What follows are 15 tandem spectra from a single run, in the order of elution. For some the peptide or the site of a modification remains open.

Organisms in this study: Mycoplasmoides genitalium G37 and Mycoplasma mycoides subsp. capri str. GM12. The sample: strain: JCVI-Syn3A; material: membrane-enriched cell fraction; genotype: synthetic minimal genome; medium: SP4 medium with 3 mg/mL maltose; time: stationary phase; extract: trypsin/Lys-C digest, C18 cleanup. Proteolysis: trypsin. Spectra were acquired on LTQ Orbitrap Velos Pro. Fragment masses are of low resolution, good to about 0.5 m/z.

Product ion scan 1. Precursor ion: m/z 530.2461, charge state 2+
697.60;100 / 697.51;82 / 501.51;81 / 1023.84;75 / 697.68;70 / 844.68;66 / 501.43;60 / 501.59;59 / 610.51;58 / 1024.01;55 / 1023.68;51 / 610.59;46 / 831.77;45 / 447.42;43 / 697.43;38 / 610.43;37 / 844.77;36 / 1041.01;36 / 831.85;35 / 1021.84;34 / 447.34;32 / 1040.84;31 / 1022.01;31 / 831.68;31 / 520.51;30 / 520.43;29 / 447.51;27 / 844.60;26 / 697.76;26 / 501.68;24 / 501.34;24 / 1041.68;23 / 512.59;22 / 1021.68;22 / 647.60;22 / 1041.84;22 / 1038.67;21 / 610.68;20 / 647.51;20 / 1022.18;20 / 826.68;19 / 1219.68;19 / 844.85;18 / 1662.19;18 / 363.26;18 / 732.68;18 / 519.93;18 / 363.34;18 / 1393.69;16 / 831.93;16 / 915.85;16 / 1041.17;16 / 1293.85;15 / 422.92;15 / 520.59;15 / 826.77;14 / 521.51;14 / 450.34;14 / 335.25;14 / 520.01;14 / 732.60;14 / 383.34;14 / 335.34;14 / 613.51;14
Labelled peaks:
| m/z | ion |
|---|---|
| 447.42 | y4 |
| 610.51 | y5 +Y |
| 697.60 | y6 +S |
| 844.68 | y7 +F |
| 422.92 | y7(2+) |
| 915.85 | y8 +A |
| 363.26 | b4 |
| 450.34 | b5 +S |
| 613.51 | b6 +Y |
| 335.25 | a4 |
Best candidate: SGAFSYSGQR, 75%

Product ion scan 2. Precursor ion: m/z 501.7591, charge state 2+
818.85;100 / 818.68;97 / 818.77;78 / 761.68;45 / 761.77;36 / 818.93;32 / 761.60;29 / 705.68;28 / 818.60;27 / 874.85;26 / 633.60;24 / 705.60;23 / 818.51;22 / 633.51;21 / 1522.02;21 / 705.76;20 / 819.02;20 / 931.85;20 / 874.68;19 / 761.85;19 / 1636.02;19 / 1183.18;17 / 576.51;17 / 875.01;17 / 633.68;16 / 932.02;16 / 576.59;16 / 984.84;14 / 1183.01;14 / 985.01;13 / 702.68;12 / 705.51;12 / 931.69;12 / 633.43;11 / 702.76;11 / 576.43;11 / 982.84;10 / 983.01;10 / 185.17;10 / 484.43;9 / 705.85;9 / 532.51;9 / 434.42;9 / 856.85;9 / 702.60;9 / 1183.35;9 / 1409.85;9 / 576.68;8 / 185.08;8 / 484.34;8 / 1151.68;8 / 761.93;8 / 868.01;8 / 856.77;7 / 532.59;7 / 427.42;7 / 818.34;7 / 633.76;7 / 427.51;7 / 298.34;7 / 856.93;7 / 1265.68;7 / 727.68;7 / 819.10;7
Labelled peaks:
| m/z | ion |
|---|---|
| 633.60 | y5 |
| 761.68 | y6 +Q |
| 874.85 | y7 +I |
| 931.85 | y8 +G |
| 727.68 | b7 |
| 856.85 | b8 or y7-H2O |
Best candidate: AGIQDIEEK, 80%

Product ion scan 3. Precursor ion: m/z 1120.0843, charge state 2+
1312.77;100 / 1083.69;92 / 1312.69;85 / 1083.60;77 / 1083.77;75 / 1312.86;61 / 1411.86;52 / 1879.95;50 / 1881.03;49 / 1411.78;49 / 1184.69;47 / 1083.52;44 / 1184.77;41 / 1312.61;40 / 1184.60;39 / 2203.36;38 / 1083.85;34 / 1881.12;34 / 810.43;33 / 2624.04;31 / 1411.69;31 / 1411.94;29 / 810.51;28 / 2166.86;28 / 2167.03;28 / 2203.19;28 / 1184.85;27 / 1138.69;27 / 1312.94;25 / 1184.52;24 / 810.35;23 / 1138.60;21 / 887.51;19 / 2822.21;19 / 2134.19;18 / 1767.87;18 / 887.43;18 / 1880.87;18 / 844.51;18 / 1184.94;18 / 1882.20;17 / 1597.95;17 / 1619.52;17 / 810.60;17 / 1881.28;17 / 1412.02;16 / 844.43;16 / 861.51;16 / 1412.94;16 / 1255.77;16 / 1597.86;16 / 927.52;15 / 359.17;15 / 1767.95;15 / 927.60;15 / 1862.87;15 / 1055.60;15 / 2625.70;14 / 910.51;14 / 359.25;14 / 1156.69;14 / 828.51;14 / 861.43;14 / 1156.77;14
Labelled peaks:
| m/z | ion |
|---|---|
| 359.17 | y3 +PSR |
| 887.51 | y8 |
| 1083.69 | y10 +PV |
| 1184.69 | y11 +T |
| 1255.77 | y12 +A |
| 1312.77 | y13 +G |
| 1411.86 | y14 +V |
| 1597.95 | y16 +SV |
| 828.51 | b8 |
| 927.52 | b9 +V |
| 1055.60 | b11 +GA |
| 1156.69 | b12 +T |
| 1767.87 | b18 |
| 1881.28 | b19 +L |
| 810.43 | b8-H2O |
| 910.51 | b9-NH3 |
| 1138.69 | b12-H2O |
| 1862.87 | b19-H2O |
| 1882.20 | b19+i |
Best candidate: VVEENASVVGATPVSNDVLPSR, 90%
Elemental formula: C95H159N27O35
Calculated monoisotopic mass: 2238.1492 Da
Share of listed intensity explained: 29%
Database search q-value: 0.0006
From protein: Dihydrolipoyl dehydrogenase (lpdA, A0AAE2EIN0)

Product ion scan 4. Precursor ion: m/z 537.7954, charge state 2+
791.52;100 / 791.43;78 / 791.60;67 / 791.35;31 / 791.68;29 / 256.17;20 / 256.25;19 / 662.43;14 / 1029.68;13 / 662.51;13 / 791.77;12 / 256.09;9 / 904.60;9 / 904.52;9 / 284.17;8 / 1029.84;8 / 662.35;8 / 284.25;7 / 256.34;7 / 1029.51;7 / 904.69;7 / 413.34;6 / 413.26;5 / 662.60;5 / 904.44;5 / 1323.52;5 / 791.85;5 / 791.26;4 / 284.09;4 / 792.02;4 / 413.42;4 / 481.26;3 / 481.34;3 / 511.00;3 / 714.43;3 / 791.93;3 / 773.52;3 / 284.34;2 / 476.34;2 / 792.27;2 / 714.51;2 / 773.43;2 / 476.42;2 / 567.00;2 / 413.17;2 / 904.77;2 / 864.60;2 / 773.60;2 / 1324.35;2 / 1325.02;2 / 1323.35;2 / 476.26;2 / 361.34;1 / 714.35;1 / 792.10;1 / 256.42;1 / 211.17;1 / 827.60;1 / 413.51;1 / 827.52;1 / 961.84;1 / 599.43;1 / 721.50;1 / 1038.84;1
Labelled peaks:
| m/z | ion |
|---|---|
| 361.34 | y3 +LTK |
| 476.34 | y4 +D |
| 662.43 | y5 +W |
| 791.52 | y6 +E |
| 904.60 | y7 +I |
| 284.17 | b2 +(cam)-II |
| 413.34 | b3 +E |
| 599.43 | b4 +W |
| 714.43 | b5 +D |
| 827.52 | b6 +L |
| 773.52 | y6-H2O |
| 256.17 | a2 |
Best candidate: (cam)-IIEWDLTK, 70%

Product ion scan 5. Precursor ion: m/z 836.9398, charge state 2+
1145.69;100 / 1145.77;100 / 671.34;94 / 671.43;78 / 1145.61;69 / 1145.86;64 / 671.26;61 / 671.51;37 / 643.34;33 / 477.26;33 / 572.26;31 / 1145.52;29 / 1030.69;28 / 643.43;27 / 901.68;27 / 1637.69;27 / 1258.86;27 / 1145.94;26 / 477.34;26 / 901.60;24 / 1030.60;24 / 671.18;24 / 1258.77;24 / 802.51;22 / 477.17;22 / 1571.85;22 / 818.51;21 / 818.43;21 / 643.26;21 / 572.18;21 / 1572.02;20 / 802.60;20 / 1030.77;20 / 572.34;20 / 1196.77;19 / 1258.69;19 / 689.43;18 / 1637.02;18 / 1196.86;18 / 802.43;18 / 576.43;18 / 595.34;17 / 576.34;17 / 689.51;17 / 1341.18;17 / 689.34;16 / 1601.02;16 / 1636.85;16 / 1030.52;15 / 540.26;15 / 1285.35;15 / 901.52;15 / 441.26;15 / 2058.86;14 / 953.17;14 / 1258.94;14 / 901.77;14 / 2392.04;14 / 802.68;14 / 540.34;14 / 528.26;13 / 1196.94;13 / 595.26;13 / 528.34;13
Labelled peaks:
| m/z | ion |
|---|---|
| 477.26 | y5 |
| 576.43 | y6 +V |
| 689.43 | y7 +L |
| 802.51 | y8 +L |
| 901.68 | y9 +V |
| 1030.69 | y10 +E |
| 1145.69 | y11 +N(deam) |
| 1258.86 | y12 +I |
| 1571.85 | y15 +PSE |
| 528.26 | b5 |
| 643.34 | b6 +N(deam) |
| 1196.77 | b11 |
| 671.43 | y7-H2O |
Best candidate: TPSEIN(deam)EVLLVGGSTR, 99%
Elemental formula: C71H121N19O27
Calculated monoisotopic mass: 1671.8679 Da
Share of listed intensity explained: 26%
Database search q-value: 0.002
From protein: Chaperone protein DnaK (dnaK, Q6MT06)

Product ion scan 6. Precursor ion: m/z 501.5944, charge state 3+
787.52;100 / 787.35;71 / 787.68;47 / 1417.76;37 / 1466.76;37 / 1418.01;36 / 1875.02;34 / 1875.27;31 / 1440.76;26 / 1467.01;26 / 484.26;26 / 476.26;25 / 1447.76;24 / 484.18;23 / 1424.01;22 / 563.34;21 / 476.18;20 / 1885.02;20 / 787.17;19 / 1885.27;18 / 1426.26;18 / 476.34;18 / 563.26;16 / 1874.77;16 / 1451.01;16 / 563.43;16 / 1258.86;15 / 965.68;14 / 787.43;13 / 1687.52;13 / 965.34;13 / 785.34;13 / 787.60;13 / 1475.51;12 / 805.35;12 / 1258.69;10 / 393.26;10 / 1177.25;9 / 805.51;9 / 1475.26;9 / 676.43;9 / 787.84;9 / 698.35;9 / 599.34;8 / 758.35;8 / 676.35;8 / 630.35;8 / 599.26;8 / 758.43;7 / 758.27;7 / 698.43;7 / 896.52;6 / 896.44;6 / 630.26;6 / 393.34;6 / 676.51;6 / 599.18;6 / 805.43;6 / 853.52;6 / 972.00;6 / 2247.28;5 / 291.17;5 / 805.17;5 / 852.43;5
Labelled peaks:
| m/z | ion |
|---|---|
| 476.26 | y4 |
| 676.43 | y6 +SI |
| 805.35 | y7 +E |
| 630.35 | y11(2+) |
| 599.34 | b6 |
| 698.35 | b7 +V |
| 787.43 | y7-H2O |
| 896.52 | b9-H2O |
| 563.26 | b11-H2O(2+) or b11-NH3(2+) |
Best candidate: ADGEILVESIDSVR, 75%

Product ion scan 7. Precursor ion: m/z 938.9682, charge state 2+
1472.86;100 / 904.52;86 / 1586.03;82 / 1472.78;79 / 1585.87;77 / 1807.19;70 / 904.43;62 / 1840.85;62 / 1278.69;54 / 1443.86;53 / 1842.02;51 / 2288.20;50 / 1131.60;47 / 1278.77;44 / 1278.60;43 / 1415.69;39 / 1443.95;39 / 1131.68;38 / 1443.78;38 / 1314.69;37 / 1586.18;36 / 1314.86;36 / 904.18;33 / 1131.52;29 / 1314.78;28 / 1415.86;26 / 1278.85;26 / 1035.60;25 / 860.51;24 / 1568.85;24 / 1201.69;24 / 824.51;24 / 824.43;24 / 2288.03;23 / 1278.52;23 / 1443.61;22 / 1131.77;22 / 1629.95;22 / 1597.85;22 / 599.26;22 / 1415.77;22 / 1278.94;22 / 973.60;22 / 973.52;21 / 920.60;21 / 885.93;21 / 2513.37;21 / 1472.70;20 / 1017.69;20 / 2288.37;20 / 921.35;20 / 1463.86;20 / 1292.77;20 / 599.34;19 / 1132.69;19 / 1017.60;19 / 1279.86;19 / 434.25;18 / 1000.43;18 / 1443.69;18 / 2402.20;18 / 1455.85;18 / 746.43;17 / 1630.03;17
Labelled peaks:
| m/z | ion |
|---|---|
| 434.25 | y3 +WTK |
| 904.52 | y7 |
| 1017.69 | y8 +I |
| 1131.60 | y9 +N |
| 1278.69 | y10 +F |
| 1415.69 | y11 +H |
| 1472.86 | y12 +G |
| 1586.03 | y13 +I |
| 599.26 | b5 |
| 746.43 | b6 +F |
| 860.51 | b7 +N |
| 973.60 | b8 +I |
| 1201.69 | b10 +NN |
| 1314.69 | b11 +L |
| 1443.86 | b12 +E |
| 1629.95 | b13 +W |
| 1000.43 | y8-NH3 |
| 1455.85 | y12-NH3 |
| 1568.85 | y13-NH3 |
Best candidate: (cam)-YAIGHFNINNLEWTK, 70%

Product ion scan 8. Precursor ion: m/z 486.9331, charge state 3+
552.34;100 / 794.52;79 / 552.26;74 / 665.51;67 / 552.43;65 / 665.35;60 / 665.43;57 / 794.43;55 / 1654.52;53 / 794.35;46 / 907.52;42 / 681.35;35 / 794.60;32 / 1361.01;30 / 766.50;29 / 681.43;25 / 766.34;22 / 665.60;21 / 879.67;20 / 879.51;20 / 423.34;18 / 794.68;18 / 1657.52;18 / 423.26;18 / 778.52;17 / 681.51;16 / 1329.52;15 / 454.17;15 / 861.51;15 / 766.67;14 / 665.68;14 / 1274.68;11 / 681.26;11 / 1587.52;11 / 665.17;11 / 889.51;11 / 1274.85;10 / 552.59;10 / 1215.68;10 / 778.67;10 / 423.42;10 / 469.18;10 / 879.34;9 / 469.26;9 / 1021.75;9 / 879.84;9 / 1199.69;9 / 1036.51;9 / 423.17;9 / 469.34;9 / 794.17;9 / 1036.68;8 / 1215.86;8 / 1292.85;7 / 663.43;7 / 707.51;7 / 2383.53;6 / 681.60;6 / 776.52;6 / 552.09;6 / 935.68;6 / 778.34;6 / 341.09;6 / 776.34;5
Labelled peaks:
| m/z | ion |
|---|---|
| 423.34 | y3 +YLK |
| 552.34 | y4 +E |
| 665.51 | y5 +L |
| 778.52 | y6 +L |
| 681.35 | b6 |
| 341.09 | b6(2+) |
| 794.52 | b7 +L |
| 907.52 | b8 +L |
| 454.17 | b8(2+) |
| 1036.51 | b9 +E |
| 1199.69 | b10 +Y |
| 663.43 | b6-H2O |
| 776.52 | b7-H2O |
| 889.51 | b8-H2O |
Best candidate: IEHVSDLLEYLK, 90%
Elemental formula: C67H107N15O21
Calculated monoisotopic mass: 1457.7766 Da
Share of listed intensity explained: 30%
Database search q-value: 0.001
From protein: thioredoxin-dependent peroxiredoxin (TS59_0054, A0AAE2EJN1)

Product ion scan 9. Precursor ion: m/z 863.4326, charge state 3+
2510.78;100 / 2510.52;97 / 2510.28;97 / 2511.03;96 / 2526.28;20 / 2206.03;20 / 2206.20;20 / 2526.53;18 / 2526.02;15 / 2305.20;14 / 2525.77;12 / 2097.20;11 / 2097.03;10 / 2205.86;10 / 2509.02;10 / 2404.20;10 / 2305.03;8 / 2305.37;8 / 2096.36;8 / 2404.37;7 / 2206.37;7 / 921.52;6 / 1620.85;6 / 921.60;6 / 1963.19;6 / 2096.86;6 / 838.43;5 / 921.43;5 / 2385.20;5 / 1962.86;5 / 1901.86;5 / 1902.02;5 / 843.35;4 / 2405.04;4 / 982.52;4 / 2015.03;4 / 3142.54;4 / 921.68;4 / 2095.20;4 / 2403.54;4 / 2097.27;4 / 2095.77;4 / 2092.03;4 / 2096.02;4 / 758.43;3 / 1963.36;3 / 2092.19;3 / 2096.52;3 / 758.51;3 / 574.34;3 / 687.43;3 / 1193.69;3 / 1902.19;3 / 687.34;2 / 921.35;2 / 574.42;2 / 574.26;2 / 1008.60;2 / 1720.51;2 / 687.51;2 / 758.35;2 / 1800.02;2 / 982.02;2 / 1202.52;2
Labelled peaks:
| m/z | ion |
|---|---|
| 574.34 | y6 |
| 687.43 | y7 +I |
| 758.43 | y8 +A |
| 921.52 | y9 +Y |
| 1800.02 | y17 |
| 1963.19 | y18 +Y |
| 2092.03 | y19 +E |
| 2206.03 | y20 +N |
| 2305.20 | y21 +V |
| 2404.20 | y22 +V |
| 1901.86 | b17 |
| 2015.03 | b18 +I |
| 2385.20 | b22 |
Best candidate: AIVVNEYQETNLDGVYAIGDVVGK with a sodium ion in place of a proton (+21.982 Da); the site is not settled, 40%

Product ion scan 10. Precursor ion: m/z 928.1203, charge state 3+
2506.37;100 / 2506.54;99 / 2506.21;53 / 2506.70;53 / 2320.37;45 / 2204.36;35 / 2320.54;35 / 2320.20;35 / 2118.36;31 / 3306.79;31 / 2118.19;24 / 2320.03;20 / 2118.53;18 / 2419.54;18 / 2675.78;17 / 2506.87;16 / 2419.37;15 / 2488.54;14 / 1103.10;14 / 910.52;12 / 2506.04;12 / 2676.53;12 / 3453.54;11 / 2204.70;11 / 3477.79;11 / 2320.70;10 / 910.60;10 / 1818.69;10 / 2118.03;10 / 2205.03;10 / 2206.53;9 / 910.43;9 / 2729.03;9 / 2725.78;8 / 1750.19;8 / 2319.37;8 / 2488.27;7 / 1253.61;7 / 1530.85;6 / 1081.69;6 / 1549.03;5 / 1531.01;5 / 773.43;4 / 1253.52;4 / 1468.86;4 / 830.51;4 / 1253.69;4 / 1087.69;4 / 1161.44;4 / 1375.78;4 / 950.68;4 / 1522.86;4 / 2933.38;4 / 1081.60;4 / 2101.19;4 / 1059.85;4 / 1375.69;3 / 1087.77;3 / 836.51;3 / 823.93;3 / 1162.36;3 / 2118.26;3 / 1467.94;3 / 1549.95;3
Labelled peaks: no assignments
Best candidate: unidentified

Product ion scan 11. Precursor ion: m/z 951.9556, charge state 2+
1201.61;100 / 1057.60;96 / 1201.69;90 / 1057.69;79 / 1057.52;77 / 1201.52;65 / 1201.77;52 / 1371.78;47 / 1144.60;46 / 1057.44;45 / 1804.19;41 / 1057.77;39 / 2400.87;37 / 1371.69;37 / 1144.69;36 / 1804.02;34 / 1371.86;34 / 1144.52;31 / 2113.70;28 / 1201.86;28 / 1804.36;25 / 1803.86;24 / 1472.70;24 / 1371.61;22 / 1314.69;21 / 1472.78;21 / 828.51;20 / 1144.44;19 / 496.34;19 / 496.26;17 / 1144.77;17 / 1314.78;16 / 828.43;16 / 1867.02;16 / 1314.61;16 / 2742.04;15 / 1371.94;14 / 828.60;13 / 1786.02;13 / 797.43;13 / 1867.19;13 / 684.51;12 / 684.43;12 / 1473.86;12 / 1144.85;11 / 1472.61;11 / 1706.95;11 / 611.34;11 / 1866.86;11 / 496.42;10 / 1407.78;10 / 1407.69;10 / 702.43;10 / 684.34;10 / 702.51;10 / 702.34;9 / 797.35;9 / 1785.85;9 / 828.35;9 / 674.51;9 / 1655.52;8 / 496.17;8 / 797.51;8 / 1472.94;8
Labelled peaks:
| m/z | ion |
|---|---|
| 496.34 | y4 |
| 611.34 | y5 +D |
| 797.43 | y6 +W |
| 1057.60 | y8 +PY |
| 1144.60 | y9 +S |
| 1201.61 | y10 +G |
| 1314.69 | y11 +L |
| 1371.78 | y12 +G |
| 1472.70 | y13 +T |
| 1706.95 | y15 +SF |
| 1804.19 | y16 +P |
| 702.43 | b7 |
| 1407.78 | b13 |
| 1786.02 | y16-H2O |
| 684.51 | b7-H2O |
| 828.51 | b9-H2O |
| 674.51 | a7 |
Best candidate: VPSFTGLGSPYWDSFSR, 90%
Elemental formula: C89H123N21O26
Calculated monoisotopic mass: 1901.8948 Da
Share of listed intensity explained: 30%
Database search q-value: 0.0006
From protein: Glycerol kinase (glpK, Q6MTY7)

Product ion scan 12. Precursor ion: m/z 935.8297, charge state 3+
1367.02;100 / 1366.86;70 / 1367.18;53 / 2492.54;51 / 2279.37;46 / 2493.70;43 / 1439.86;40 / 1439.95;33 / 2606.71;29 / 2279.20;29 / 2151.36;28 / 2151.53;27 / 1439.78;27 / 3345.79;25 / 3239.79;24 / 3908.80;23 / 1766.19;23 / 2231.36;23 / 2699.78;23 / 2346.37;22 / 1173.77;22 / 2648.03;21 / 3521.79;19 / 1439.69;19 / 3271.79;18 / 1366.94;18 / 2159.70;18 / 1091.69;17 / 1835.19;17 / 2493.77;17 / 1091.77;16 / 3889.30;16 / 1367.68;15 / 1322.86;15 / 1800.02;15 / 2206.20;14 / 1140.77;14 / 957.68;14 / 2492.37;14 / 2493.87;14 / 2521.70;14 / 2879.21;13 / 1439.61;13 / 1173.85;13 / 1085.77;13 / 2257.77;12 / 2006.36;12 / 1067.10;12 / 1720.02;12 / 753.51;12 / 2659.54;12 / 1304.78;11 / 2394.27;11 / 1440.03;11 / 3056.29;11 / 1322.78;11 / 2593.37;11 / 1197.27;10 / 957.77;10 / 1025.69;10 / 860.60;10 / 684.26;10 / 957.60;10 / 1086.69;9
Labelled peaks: no assignments
Best candidate: unknown

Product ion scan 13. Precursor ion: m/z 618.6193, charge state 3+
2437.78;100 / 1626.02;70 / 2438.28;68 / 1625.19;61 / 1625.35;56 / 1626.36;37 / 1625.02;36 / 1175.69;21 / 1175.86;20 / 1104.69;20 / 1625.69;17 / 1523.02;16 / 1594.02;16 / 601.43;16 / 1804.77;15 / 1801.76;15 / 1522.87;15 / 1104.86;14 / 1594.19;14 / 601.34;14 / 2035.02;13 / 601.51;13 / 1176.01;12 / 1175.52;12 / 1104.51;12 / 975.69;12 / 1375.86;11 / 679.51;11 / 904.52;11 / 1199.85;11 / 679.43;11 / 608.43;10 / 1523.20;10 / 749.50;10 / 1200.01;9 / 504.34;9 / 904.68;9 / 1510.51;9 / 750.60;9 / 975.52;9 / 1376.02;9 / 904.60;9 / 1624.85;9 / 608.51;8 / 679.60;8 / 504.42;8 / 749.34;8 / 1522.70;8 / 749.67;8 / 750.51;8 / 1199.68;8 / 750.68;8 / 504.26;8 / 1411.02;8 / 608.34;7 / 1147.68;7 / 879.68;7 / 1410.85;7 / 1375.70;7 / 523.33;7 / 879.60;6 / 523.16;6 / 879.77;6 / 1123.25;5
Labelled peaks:
| m/z | ion |
|---|---|
| 608.43 | y5 |
| 679.51 | y6 +A |
| 879.68 | y8 +Q(deam)A |
| 904.52 | b8 |
| 975.69 | b9 +A |
| 1104.69 | b10 +Q(deam) |
| 1175.69 | b11 +A |
| 1375.86 | b13 +AE |
| 1594.02 | b15 +FA |
| 1522.70 | b14 or y14 |
Best candidate: MAELEQAMAQ(deam)AAEFANK, 50%

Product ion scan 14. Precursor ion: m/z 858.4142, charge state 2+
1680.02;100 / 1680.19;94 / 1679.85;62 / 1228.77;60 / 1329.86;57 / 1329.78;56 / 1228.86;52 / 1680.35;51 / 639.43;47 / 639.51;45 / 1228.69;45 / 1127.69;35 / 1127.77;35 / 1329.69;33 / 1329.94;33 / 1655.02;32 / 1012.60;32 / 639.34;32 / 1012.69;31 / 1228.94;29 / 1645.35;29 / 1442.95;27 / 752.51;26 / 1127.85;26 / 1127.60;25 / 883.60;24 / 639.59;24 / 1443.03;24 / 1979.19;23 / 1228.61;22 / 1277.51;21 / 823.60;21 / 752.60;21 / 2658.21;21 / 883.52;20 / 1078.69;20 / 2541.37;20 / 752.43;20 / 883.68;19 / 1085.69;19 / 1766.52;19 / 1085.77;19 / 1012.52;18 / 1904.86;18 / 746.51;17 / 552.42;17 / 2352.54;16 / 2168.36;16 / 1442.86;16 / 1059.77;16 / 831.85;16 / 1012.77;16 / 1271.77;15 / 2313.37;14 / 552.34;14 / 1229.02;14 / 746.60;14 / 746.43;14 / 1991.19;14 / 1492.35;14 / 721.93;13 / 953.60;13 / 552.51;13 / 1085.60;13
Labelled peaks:
| m/z | ion |
|---|---|
| 552.42 | y4 |
| 639.43 | y5 +S |
| 752.51 | y6 +I |
| 883.60 | y7 +M |
| 1012.60 | y8 +E |
| 1127.69 | y9 +D |
| 1228.77 | y10 +T |
| 1329.86 | y11 +T |
| 1442.95 | y12 +L |
| 721.93 | y12(2+) |
| 1059.77 | b9-H2O |
Best candidate: WSLTTDEMISYLEK, 90%
Elemental formula: C77H118N16O26S
Calculated monoisotopic mass: 1714.8124 Da
Share of listed intensity explained: 20%
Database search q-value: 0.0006
From protein: Enolase (eno, Q6MTZ2)

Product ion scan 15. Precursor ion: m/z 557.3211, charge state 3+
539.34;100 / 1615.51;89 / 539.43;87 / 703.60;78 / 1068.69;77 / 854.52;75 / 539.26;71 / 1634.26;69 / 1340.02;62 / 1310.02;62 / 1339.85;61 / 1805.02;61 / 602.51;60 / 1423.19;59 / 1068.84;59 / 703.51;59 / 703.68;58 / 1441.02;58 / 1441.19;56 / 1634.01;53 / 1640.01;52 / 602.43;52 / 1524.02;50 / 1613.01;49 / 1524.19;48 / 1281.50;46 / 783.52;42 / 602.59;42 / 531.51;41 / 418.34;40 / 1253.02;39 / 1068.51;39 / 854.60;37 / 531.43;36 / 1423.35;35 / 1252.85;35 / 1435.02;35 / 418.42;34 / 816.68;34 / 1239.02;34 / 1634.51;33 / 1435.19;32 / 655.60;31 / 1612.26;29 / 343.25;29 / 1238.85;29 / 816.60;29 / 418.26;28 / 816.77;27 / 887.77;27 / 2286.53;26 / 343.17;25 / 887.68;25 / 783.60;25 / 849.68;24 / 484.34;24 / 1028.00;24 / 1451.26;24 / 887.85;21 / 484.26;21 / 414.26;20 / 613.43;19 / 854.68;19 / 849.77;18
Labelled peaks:
| m/z | ion |
|---|---|
| 418.34 | y4 |
| 531.51 | y5 +L |
| 602.51 | y6 +A |
| 703.60 | y7 +T |
| 816.68 | y8 +L |
| 887.77 | y9 +A |
| 1441.02 | y15 |
| 343.25 | b3 +NDL |
| 414.26 | b4 +A |
| 613.43 | b6 +AQ |
| 783.52 | b8 +GI |
| 854.52 | b9 +A |
| 484.34 | b10(2+) +L |
| 1068.69 | b11 +T |
| 1253.02 | b13 +AL |
| 1340.02 | b14 +S |
| 1524.02 | b16 +LA |
| 1238.85 | y13-H2O |
Best candidate: NDLAAQGIALTALSLAK, 99%
Elemental formula: C73H128N20O24
Calculated monoisotopic mass: 1668.9410 Da
Share of listed intensity explained: 29%
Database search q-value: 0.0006
From protein: EDD, DegV family domain protein (TS59_0755, A0AAE2EHU8)